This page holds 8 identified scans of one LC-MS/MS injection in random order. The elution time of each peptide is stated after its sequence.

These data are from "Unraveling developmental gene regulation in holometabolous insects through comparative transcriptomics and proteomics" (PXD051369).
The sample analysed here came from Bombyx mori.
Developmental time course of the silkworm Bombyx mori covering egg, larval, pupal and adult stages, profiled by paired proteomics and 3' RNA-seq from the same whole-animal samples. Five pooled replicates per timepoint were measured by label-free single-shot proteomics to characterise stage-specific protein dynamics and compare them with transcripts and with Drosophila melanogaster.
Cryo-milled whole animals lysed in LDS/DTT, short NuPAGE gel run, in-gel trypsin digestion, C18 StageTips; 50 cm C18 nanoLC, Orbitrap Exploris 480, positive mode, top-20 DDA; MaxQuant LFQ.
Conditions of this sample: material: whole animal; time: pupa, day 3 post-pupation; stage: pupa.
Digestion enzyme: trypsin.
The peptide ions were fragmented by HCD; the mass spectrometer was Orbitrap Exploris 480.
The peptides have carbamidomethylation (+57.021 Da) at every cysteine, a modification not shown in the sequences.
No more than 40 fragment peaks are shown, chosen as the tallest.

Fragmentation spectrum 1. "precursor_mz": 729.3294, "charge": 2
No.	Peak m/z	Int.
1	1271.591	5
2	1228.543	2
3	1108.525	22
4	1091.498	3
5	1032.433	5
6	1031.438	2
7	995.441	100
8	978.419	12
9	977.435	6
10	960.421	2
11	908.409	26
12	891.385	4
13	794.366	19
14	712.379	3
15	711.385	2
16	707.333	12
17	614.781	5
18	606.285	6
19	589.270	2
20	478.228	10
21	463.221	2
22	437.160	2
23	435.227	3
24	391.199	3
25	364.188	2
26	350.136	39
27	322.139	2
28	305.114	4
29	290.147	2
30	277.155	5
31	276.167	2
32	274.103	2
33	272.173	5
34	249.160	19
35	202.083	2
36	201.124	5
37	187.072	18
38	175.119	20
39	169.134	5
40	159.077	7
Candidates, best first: {"GEYISNSTQSTDR": "near certain"}
Matched peaks: 159.077 a2, 175.119 y1, 187.072 b2, 201.124 int(IS), 202.083 int(SN), 249.160 int(YI-CO), 277.155 int(YI), 290.147 y2, 322.139 a3, 350.136 b3, 364.188 int(YIS), 435.227 a4, 463.221 b4, 478.228 y4, 606.285 y5, 707.333 y6, 794.366 y7, 891.385 y8-NH3, 908.409 y8, 977.435 y9-H2O, 978.419 y9-NH3, 995.441 y9, 1091.498 y10-NH3, 1108.525 y10, 1271.591 y11
Retention time: 32.4 min

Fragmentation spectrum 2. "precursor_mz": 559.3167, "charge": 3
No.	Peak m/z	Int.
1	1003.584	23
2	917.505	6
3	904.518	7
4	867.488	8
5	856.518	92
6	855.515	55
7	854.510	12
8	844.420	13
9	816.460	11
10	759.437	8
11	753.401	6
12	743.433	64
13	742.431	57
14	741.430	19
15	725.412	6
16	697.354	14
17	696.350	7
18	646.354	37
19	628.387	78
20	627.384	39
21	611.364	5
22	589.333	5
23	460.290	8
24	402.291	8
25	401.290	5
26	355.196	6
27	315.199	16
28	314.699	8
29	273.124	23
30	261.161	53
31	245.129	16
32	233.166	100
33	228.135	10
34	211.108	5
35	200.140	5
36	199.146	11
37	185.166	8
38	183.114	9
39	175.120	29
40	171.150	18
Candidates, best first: {"VVFITGAATGIGESVVR": "near certain"}
Matched peaks: 171.150 a2, 175.120 y1, 199.146 b2, 460.290 y4, 589.333 y5, 646.354 y6, 741.430 b8-H2O, 759.437 b8, 816.460 y8, 917.505 b10
Retention time: 97.0 min

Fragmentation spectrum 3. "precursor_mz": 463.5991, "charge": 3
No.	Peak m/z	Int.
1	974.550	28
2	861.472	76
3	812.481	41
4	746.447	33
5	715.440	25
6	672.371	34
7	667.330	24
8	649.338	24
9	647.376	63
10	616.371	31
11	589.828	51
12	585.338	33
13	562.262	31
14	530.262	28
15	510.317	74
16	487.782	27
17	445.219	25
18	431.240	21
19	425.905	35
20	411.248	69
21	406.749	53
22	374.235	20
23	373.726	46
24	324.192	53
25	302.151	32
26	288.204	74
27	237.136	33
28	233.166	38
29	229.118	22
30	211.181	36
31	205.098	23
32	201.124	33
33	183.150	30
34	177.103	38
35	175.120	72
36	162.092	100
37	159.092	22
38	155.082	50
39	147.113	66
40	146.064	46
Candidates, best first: {"LPGFIDVHVHVR": "near certain"}
Matched peaks: 175.120 y1, 183.150 a2, 302.151 int(PGF), 324.192 y5++, 373.726 y6++, 411.248 y3, 425.905 y11+++, 431.240 y7++, 487.782 y8++, 510.317 y4, 530.262 int(PGFID), 589.828 y10++, 647.376 y5, 746.447 y6, 861.472 y7, 974.550 y8
Retention time: 77.1 min

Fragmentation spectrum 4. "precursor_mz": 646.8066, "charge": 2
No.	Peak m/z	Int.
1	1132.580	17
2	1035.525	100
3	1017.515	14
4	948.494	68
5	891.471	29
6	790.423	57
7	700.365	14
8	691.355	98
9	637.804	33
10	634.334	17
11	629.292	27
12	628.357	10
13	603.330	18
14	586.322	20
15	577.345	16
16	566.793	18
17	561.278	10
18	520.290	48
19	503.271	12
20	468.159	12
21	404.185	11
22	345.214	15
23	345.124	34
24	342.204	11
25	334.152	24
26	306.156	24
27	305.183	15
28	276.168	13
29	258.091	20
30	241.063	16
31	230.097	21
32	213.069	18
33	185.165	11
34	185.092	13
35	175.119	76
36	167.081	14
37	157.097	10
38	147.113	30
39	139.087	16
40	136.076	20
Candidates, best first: {"CPSGTVGNPFTR": "near certain"}
Matched peaks: 157.097 int(VG), 167.081 int(PS-H2O), 175.119 y1, 185.092 int(PS), 230.097 a2, 258.091 b2, 276.168 y2, 345.124 b3, 520.290 y4, 566.793 y11++, 634.334 y5, 637.804 precursor-H2O++, 691.355 y6, 790.423 y7, 891.471 y8, 948.494 y9, 1017.515 y10-H2O, 1035.525 y10, 1132.580 y11
Retention time: 57.0 min

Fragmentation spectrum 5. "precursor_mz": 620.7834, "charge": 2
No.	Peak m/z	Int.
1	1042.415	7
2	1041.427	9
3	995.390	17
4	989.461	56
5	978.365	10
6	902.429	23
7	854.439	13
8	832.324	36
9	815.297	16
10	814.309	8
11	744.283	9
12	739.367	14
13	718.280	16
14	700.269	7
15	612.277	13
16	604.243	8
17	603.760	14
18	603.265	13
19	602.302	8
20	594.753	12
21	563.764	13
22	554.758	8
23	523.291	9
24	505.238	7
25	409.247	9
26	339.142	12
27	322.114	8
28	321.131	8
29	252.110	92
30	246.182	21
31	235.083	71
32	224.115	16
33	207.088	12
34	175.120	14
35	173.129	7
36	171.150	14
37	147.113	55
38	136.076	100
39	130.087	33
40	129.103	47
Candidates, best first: {"NHSYSENYVK": "near certain"}
Matched peaks: 129.103 y1-H2O, 130.087 y1-NH3, 136.076 Y immonium, 147.113 y1, 224.115 a2, 235.083 b2-NH3, 246.182 y2, 252.110 b2, 321.131 b3-H2O, 322.114 b3-NH3, 339.142 b3, 409.247 y3, 523.291 y4, 554.758 y9-H2O++, 563.764 y9++, 612.277 precursor-NH3++, 700.269 b6-H2O, 718.280 b6, 739.367 y6, 814.309 b7-H2O, 815.297 b7-NH3, 832.324 b7, 902.429 y7, 978.365 b8-NH3, 989.461 y8, 995.390 b8
Retention time: 29.3 min

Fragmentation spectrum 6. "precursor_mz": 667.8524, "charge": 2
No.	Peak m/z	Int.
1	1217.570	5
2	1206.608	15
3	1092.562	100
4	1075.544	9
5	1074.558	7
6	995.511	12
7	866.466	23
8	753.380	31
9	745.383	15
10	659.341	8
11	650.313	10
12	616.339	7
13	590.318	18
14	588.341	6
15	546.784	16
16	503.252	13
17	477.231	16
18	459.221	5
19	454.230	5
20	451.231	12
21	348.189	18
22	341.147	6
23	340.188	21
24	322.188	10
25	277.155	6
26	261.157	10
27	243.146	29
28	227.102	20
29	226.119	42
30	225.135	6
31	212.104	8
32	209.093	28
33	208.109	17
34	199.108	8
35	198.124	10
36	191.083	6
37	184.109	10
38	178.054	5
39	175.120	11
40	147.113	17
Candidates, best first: {"KNPEIYLESNK": "near certain"}
Matched peaks: 147.113 y1, 184.109 int(NP-CO), 199.108 int(PE-CO), 209.093 int(PE-H2O), 212.104 int(NP), 225.135 b2-H2O, 226.119 b2-NH3, 227.102 int(PE), 243.146 b2, 261.157 y2, 277.155 int(IY), 322.188 b3-H2O, 340.188 int(PEI), 341.147 int(NPE), 348.189 y3, 451.231 b4-H2O, 454.230 int(NPEI), 459.221 y4-H2O, 477.231 y4, 503.252 int(PEIY), 546.784 y9++, 590.318 y5, 616.339 int(PEIYL), 659.341 precursor-NH3++, 745.383 int(PEIYLE), 753.380 y6, 866.466 y7, 995.511 y8, 1074.558 b9, 1075.544 y9-NH3, 1092.562 y9, 1206.608 y10
Retention time: 45.1 min

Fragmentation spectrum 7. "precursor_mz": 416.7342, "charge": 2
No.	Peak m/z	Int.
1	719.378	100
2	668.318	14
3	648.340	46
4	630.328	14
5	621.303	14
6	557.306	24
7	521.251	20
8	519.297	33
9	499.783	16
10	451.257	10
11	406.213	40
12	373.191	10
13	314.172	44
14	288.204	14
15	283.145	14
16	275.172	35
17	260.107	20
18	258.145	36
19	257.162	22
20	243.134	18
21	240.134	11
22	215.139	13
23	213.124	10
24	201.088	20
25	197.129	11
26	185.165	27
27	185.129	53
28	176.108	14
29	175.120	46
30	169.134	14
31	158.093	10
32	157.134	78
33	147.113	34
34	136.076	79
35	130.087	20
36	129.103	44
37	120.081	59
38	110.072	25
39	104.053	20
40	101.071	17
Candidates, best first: {"IAELMQK": "near certain"}
Matched peaks: 101.071 Q immonium, 104.053 M immonium, 129.103 y1-H2O, 130.087 y1-NH3, 147.113 y1, 157.134 a2, 185.129 b2, 201.088 int(AE), 215.139 int(EL-CO), 243.134 int(EL), 257.162 y2-H2O, 258.145 y2-NH3, 260.107 int(MQ), 275.172 y2, 314.172 b3, 373.191 int(LMQ), 406.213 y3, 519.297 y4, 630.328 y5-H2O, 648.340 y5, 719.378 y6
Retention time: 44.3 min

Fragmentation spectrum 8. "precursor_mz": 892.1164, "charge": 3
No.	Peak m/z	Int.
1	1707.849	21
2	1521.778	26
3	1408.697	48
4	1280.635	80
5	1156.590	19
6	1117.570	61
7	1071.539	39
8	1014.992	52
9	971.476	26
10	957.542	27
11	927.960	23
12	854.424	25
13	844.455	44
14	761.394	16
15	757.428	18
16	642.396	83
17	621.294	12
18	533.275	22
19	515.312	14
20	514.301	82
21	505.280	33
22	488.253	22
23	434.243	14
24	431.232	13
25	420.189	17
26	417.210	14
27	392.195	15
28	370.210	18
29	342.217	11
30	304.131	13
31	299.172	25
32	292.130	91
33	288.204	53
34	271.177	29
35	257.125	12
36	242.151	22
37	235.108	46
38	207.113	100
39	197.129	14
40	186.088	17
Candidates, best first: {"AYGAGLLSSFGELQYCLSDKPELR": "near certain"}
Matched peaks: 186.088 int(GAG), 207.113 a2, 235.108 b2, 242.151 int(LQ), 271.177 y2-NH3, 288.204 y2, 292.130 b3, 299.172 int(GAGL), 370.210 y6-H2O++, 392.195 a5, 420.189 b5, 505.280 a6, 514.301 y4, 533.275 b6, 642.396 y5, 757.428 y6, 761.394 y12++, 844.455 y7, 854.424 y14++, 927.960 y15++, 957.542 y8, 971.476 y16++, 1014.992 y17++, 1071.539 y18++, 1117.570 y9, 1156.590 y20++, 1280.635 y10, 1408.697 y11, 1521.778 y12, 1707.849 y14
Retention time: 109.8 min